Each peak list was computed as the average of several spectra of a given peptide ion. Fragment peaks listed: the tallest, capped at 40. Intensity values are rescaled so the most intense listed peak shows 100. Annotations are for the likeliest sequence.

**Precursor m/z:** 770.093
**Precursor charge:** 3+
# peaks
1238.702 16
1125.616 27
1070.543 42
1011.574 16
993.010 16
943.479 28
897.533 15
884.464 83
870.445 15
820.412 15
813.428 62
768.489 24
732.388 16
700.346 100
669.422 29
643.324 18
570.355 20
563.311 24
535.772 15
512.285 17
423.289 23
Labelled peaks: 512.285 y(4), 643.324 y(5), 700.346 y(6), 813.428 y(7), 884.464 y(8), 1070.543 y(9), 535.772 y(9)²⁺, 820.412 y(14)²⁺, 943.479 y(16)²⁺, 993.010 y(17)²⁺, 732.388 y(19)³⁺, 423.289 b(4), 570.355 b(5), 669.422 b(6), 768.489 b(7), 897.533 b(8), 1011.574 b(9), 1125.616 b(10), 1238.702 b(11)
Rank 1: LPIVFVVENNLWAIGMSHIR
Assignment confidence: 0.95
Next best: n/a
Calculated monoisotopic mass: 2307.2562 Da | Matched intensity: 94% | Bonds covered: 15 of 19 | Residues whose order the peaks leave open: P2-I3, S17-R20

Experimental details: Species: Zea mays. Fragmentation = CID.